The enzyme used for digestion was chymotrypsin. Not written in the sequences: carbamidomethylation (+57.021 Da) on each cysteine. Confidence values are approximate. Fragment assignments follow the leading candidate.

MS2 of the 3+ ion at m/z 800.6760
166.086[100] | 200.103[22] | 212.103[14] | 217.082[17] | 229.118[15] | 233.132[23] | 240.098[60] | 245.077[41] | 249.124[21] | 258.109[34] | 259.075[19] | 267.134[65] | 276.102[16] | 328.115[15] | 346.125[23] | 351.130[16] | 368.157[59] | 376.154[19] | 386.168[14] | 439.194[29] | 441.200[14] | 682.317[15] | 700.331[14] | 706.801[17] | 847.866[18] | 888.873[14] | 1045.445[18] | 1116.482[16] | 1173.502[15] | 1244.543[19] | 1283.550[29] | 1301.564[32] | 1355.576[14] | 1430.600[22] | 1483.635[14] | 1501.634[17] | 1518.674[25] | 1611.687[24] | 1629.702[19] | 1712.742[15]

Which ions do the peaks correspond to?
166.086,y1
267.134,y2
258.109,b2
386.168,b3
700.331,b6
1301.564,b12
1430.600,b13
1501.634,b14
1629.702,b15
888.873,b16++
249.124,y2-H2O
240.098,b2-H2O
368.157,b3-H2O
439.194,b4-H2O
682.317,b6-H2O
1283.550,b12-H2O
706.801,b13-H2O++
1483.635,b14-H2O
1611.687,b15-H2O
1712.742,b16-CH4SO
200.103,int(QA)
217.082,int(DE-CO)
229.118,int(ID)
245.077,int(DE)
276.102,int(QM(+15.99))
328.115,int(DET-H2O)
346.125,int(DET)
376.154,int(M(+15.99)ID)

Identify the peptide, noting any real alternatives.
EQQAKDKDAGDDEAQM(+15.99)IDETF
ID confidence: confident, 99%